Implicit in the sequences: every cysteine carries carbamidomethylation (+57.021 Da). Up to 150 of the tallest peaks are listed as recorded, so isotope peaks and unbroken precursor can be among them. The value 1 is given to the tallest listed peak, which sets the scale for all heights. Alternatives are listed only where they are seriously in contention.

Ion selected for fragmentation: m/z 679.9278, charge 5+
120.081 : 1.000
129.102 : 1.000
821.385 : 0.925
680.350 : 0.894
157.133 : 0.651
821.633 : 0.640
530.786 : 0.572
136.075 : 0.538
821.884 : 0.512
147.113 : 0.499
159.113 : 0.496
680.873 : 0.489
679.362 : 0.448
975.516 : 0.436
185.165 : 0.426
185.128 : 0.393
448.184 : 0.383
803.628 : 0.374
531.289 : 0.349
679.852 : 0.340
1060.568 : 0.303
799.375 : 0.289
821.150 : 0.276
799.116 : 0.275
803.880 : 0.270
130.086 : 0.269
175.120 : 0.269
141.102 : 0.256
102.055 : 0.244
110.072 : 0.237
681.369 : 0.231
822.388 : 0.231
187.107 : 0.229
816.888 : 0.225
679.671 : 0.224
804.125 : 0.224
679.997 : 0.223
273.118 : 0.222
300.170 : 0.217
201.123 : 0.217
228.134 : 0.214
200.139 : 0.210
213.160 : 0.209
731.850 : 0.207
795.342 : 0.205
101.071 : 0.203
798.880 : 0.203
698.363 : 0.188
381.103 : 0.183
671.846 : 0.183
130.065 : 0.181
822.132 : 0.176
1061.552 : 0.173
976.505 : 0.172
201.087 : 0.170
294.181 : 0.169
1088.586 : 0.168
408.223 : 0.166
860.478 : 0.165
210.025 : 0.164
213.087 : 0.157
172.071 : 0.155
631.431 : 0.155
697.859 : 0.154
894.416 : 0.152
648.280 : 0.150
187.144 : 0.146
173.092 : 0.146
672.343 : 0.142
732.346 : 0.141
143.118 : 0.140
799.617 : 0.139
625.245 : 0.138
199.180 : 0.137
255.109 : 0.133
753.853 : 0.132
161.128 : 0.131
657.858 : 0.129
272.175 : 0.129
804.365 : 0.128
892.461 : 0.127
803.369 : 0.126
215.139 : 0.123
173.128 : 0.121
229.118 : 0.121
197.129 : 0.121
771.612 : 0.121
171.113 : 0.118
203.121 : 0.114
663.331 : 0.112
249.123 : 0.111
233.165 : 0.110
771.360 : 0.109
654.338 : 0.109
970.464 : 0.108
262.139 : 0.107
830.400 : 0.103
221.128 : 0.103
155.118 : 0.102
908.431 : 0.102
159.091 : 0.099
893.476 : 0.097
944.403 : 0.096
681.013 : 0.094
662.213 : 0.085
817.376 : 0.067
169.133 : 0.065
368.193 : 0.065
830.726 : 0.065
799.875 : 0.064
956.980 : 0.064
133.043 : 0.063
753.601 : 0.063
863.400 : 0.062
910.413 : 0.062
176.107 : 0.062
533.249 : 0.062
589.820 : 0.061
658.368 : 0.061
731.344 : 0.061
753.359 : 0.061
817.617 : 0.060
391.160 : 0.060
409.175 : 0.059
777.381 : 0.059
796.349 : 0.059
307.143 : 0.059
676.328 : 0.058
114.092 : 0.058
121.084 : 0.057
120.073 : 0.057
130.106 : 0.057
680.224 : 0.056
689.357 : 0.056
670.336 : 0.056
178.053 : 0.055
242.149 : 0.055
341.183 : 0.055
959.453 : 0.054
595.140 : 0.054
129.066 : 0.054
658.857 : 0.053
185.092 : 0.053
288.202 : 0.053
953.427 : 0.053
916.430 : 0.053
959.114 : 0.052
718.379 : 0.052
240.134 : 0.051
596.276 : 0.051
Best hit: LAEAHQQECCQKFEQLSESAKEELINFK selected as M+1
Posterior probability: 0.85
Also possible: nothing close
PTMs: only the fixed ones
Formula: C145H228N40O50S2
Share of listed intensity explained: 21%
Protein: Sorting nexin-5 (SNX5, Q9Y5X3)
Protein positions: 338-365
Organism: Homo sapiens
Observed mass: 3394.603 Da (M+1 peak)
Stretches of unproven order: L1-A2, E3-Q15, S19-K21, E22-I25
Assigned peaks: 101.071: Q immonium | 102.055: E immonium | 110.072: H immonium | 120.081: F immonium | 121.084: F immonium 13C | 129.102: y1-H2O | 130.086: y1-NH3 | 130.106: y1-H2O 13C | 133.043: C(cam) immonium | 147.113: y1 | 157.133: a2 | 185.128: b2 | 294.181: y2 | 408.223: y3 | 589.820: y10 2+ | 654.338: y11 2+ | 676.328: parent-NH3 5+ | 689.357: y12-NH3 2+ | 697.859: y12 2+ | 698.363: y12 2+ 13C | 892.461: y7 | 944.403: b15 2+

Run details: The sample under study is from Homo sapiens. Recorded for this sample: strain: primary erythroid progenitor (CFU-E) cells; material: whole cell lysate; clinical group: healthy donor; treatment: unstimulated, growth factor deprived; method: label-free LC-MS/MS, Q Exactive. The peptides come from proteins digested with trypsin. Fragmentation = HCD.